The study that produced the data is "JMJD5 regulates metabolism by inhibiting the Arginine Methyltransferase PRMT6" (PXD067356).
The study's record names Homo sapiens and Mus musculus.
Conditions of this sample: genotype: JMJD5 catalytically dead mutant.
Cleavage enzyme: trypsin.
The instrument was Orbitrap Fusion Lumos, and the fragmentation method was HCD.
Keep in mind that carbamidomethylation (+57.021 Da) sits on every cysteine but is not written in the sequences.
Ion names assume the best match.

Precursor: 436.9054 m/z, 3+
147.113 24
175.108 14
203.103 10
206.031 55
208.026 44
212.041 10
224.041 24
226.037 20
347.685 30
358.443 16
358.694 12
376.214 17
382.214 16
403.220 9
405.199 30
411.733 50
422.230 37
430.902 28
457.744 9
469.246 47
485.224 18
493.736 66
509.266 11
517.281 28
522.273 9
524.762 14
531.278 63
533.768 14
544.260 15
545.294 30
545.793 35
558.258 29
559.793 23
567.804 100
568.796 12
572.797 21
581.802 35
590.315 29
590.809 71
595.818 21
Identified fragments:
147.113 → y1
403.220 → y10³⁺
203.103 → b2
382.214 → b6²⁺
531.278 → b9²⁺
581.802 → b10²⁺
545.294 → y9-NH3²⁺
595.818 → y10-NH3²⁺
422.230 → b7-NH3²⁺
522.273 → b9-H2O²⁺
572.797 → b10-H2O²⁺
175.108 → a2
430.902 → precursor-H2O³⁺
545.793 → y9-NH3²⁺ iso1
Peptide call: TTTRFRPSNTK [highly likely]
PTMs: none
Intensity explained: 31%
Bonds covered: 5 of 10
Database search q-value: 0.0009
Precursor neutral mass: 1307.694 Da
Order not fixed by the main ion series: T3-R6, P7-N9